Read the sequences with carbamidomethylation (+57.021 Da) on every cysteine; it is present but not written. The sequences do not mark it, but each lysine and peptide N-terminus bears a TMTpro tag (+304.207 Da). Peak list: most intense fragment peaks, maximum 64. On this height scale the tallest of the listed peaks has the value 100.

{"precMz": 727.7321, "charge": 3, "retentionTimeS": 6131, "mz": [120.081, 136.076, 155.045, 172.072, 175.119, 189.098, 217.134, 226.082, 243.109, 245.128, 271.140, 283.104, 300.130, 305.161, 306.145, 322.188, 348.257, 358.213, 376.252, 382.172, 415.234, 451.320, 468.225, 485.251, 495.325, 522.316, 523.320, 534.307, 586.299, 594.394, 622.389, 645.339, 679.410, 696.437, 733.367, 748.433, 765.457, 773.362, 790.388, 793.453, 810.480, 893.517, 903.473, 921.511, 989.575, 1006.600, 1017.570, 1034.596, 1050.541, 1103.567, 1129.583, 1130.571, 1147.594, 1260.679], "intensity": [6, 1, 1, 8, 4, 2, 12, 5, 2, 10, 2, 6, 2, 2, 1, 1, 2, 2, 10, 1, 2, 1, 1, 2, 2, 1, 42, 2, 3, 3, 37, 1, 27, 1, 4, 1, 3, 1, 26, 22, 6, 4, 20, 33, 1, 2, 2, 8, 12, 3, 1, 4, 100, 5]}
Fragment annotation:
120.081	immonium F
136.076	immonium Y
172.072	int. GN
175.119	y1
217.134	int. PF-CO
243.109	int. NQ
245.128	int. PF
271.140	int. VGN
300.130	int. GNQ
305.161	y2-NH3
306.145	int. GFT
322.188	y2
348.257	a1
358.213	int. LPF
376.252	b1
415.234	int. PFIG
468.225	y3-NH3
485.251	y3
495.325	a2
523.320	b2
586.299	y4
594.394	a3
622.389	b3
679.410	b4
733.367	y5
765.457	a5
773.362	y6-NH3
790.388	y6
793.453	b5
893.517	a6
903.473	y7
921.511	b6
1006.600	a7
1017.570	b7-NH3
1034.596	b7
1050.541	y8
1129.583	y9-H2O
1130.571	y9-NH3
1147.594	y9
1260.679	y10
Candidate peptides:
* AFVGNQLPFIGFTYFR (confidence 0.99)
Modifications: only the fixed ones
Backbone bonds with an ion: 15 of 15
Measured neutral mass: 2180.174 Da
Residues the ladder does not order: none

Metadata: The specimen is from Rattus norvegicus. Sample conditions: material: hippocampus; time: aged (70 weeks old at start); tmt mix: ethanol gavage and water gavage rats; fraction: 4. Digested with trypsin. Recorded on Q Exactive HF.